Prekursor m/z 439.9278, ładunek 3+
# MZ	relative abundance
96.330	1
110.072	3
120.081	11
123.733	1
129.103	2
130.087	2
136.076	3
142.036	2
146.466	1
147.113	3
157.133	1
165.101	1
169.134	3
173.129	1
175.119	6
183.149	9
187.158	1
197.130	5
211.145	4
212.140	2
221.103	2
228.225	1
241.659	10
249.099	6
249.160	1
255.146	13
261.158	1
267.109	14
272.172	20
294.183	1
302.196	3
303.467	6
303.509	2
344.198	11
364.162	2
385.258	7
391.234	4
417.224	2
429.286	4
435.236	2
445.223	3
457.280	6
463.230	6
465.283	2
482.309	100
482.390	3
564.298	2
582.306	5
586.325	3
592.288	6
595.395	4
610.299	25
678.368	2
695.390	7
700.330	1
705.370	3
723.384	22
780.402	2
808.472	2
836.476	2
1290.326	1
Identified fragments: 175.119: y1 +R | 272.172: y2 +P | 385.258: y3 +L | 482.309: y4 +P | 241.659: y4++ | 595.395: y5 +L | 267.109: b2 +EH | 364.162: b3 +P | 463.230: b4 +V | 610.299: b5 +F | 723.384: b6 +L | 836.476: b7 +L | 255.146: y2-NH3 | 465.283: y4-NH3 | 249.099: b2-H2O | 445.223: b4-H2O | 592.288: b5-H2O | 705.370: b6-H2O | 435.236: a4 | 582.306: a5 | 695.390: a6 | 808.472: a7 | 169.134: PV-CO internal | 183.149: LP-CO internal | 197.130: PV internal | 211.145: LP internal | 261.158: FL internal | 344.198: PVF internal | 457.280: PVFL internal | 110.072: H immonium | 120.081: F immonium
Peptide: EHPVFLLPLPR
Estimated confidence: secure
PTMs: none; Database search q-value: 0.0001; Precursor neutral mass: 1316.762 Da; Order not shown by the fragments: E1-H2

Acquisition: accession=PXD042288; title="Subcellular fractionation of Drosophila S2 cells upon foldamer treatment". Species sampled: Drosophila melanogaster. Sample details: material: cultured cells; medium: Schneider's Drosophila medium; time: 48 h. Proteins were digested with trypsin. Which instrument and fragmentation? Q Exactive HF and HCD.